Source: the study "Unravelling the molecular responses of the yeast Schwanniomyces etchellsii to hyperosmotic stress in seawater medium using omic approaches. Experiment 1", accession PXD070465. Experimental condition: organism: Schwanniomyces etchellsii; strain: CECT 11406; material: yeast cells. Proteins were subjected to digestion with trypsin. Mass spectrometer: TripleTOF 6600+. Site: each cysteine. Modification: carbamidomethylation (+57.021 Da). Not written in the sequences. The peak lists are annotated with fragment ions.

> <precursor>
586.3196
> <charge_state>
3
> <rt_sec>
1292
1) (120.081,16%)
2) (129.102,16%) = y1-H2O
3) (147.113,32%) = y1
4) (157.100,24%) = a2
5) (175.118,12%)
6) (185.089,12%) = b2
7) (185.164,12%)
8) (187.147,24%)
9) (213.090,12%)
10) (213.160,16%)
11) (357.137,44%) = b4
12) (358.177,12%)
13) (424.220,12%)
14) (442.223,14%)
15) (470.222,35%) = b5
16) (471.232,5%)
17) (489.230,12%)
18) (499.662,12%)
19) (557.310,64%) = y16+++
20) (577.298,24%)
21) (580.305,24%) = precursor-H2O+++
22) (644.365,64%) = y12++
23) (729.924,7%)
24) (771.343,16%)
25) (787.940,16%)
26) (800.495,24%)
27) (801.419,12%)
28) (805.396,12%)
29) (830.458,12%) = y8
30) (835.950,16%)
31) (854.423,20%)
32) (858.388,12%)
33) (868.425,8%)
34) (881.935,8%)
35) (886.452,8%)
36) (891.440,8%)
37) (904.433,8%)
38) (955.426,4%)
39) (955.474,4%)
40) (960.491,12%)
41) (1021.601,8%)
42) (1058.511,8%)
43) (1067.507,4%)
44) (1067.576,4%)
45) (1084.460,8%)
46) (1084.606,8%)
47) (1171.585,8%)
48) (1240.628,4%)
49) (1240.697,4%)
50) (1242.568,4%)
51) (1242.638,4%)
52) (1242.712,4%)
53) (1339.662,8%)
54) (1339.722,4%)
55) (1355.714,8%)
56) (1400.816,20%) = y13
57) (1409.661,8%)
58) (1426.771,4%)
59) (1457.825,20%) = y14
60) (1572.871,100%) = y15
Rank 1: SPDGISLTRDEAIAIAK [90%]
Mods: none
Chemical formula: C75H129N21O27
Theoretical neutral mass: 1755.9367 Da
Mass error: +0.2 ppm
Intensity explained: 49%
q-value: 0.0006
Neutral mass: 1755.937 Da
Stretches of unproven order: S6-R9, D10-A16